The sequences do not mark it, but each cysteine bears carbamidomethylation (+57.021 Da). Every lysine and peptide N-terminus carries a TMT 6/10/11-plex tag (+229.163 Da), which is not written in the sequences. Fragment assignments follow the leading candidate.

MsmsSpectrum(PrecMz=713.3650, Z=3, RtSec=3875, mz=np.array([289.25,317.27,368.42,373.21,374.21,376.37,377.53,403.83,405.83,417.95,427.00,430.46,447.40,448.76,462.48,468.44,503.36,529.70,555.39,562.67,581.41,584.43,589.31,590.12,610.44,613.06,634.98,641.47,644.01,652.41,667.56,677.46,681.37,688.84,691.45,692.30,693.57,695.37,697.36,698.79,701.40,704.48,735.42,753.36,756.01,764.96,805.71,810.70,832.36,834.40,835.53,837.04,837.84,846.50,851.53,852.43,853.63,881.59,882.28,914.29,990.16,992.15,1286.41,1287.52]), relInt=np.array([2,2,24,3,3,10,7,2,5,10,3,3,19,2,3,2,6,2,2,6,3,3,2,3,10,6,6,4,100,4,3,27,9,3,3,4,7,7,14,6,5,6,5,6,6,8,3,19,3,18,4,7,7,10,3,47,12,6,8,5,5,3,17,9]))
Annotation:
- y1, 376.37
- y2, 447.40
- y3, 610.44
- y4, 697.36
- y6, 914.29
- y9, 1286.41
- y9²⁺, 644.01
- y10²⁺, 693.57
- b3, 581.41
- b4, 652.41
- b5, 753.36
- b6, 852.43
- b8²⁺, 555.39
- b10²⁺, 641.47
- b12²⁺, 764.96
- b13²⁺, 846.50
- b5-H2O²⁺, 368.42
- b6-H2O, 834.40
- b6-H2O²⁺, 417.95
- b6-H2O M+1, 835.53
- b6 M+1, 853.63
- y9 M+1, 1287.52
Call: HTLATVPCDGCSYAK, almost certain, 99%
Formula: C86[13C]8H150N22[15N]2O28S2
Calculated monoisotopic mass: 2137.0702 Da
Intensity explained: 61%
Taxon: Homo sapiens
Observed mass: 2137.073 Da
Stretches of unproven order: H1-L3, P7-C8

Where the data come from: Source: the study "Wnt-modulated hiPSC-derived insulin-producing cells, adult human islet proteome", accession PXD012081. The material is from Homo sapiens. Conditions of this sample: run type: fraction series; material: hiPSC-derived pancreatic endocrine cells and adult pancreatic islets (mixed in TMT pool); extract: basic pH reversed-phase peptide fraction. The protein sample was treated with trypsin for digestion. The instrument was Orbitrap Fusion, and the fragmentation method was CID. The fragment scans are low resolution (about ±0.5 m/z).